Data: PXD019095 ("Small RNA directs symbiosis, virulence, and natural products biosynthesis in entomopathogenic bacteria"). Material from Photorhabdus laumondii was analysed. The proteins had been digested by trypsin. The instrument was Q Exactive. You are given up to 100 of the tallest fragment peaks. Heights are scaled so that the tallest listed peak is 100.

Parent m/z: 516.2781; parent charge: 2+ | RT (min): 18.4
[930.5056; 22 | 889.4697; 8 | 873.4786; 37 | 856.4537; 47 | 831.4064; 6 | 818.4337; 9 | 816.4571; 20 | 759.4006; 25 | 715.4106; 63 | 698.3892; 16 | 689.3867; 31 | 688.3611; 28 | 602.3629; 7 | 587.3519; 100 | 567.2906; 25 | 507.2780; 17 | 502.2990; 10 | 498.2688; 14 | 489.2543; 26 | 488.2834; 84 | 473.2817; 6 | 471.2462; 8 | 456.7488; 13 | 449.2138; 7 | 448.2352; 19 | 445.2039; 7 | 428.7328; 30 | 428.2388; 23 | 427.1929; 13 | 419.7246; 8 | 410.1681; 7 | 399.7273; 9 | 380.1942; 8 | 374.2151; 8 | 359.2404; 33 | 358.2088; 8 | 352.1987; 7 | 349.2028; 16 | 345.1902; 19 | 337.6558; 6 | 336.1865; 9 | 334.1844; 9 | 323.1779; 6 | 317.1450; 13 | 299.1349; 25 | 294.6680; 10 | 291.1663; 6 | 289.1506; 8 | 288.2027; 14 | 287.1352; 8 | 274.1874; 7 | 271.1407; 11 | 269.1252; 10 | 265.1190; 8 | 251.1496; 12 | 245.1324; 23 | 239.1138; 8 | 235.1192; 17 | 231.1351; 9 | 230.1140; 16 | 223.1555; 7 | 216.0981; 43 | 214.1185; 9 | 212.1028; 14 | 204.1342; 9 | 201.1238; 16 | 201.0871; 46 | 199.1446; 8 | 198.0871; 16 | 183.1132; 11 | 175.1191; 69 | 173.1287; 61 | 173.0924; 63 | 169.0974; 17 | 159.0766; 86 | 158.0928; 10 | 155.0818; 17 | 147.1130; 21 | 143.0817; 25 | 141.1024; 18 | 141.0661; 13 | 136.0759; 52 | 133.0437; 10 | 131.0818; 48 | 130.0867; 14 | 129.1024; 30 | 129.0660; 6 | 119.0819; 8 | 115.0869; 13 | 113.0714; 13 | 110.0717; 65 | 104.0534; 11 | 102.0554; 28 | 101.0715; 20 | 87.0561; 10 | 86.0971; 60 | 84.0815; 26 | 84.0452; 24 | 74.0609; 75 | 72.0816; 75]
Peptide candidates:
1. TGGTQVEALR - 99%
Mods: none
Chemical formula: C42H74N14O16
Calculated monoisotopic mass: 1030.5407 Da
Precursor error: +0.9 ppm
Bonds covered: 9 of 9
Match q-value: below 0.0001
Protein match: IS4-like element ISPlu9 family transposase (GPY51_20865, A0A6L9JU60)
Residues the ladder does not order: none
Peaks accounted for:
  175.12 y1
  288.20 y2
  359.24 y3
  488.28 y4
  587.35 y5
  715.41 y6
  358.21 y6^2
  816.46 y7
  873.48 y8
  930.51 y9
  159.08 b2
  216.10 b3
  317.15 b4
  445.20 b5
  158.09 y1-17
  698.39 y6-17
  349.20 y6-18^2
  399.73 y7-18^2
  856.45 y8-17
  428.24 y8-18^2
  428.73 y8-17^2
  456.75 y9-18^2
  141.07 b2-18
  198.09 b3-18
  299.13 b4-18
  427.19 b5-18
  74.06 a1
  131.08 a2
  289.15 a4
  507.28 precursor-18^2
  173.09 int EA-28
  201.09 int EA
  212.10 int TQ-18
  230.11 int TQ
  269.13 int GTQ-18
  287.14 int GTQ
  72.08 Imm-V
  84.05 Imm-E-18
  86.10 Imm-L/I
  101.07 Imm-Q
  102.06 Imm-E
Probable second peptide in the scan: HLTHVTPAGEEVVR, charge 3, m/z 515.61; its peaks: b2 251.15, y2 274.19, b3 352.20, b4 489.25, y4 502.30, y6 688.36, y7 759.40